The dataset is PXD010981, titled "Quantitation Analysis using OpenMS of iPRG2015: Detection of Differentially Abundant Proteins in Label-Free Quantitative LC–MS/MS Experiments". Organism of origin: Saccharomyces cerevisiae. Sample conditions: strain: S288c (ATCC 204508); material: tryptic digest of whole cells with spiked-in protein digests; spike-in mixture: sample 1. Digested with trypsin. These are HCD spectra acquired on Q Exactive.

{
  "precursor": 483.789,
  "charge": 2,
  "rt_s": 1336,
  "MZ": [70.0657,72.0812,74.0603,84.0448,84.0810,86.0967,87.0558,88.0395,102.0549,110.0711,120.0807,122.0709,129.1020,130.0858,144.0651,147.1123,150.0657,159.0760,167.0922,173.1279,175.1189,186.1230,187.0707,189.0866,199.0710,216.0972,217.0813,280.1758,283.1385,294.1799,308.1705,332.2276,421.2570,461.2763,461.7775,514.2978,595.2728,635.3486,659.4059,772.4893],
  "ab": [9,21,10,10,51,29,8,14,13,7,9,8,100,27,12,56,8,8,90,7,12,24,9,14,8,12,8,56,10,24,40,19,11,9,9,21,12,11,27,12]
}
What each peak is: 147.11 is y1; 332.23 is y3; 659.41 is y6; 772.49 is y7; 308.17 is b2; 421.26 is b3; 635.35 is b5; 129.10 is y1-H2O; 130.09 is y1-NH3; 167.09 is a1; 280.18 is a2; 186.12 is int. GK; 72.08 is Imm-V; 84.08 is Imm-K-NH3; 86.10 is Imm-L/I; 88.04 is Imm-D; 110.07 is Imm-H
Top candidate: [+57.0215]-HIIVDGKK (prob. 60%) or H[+57.0215]IIVDGKK (prob. 30%)
From protein: Glyceraldehyde-3-phosphate dehydrogenase 3 (TDH3, P00359)
Position in protein: 64-71
Protein's organism: Saccharomyces cerevisiae
Measured neutral mass: 965.563 Da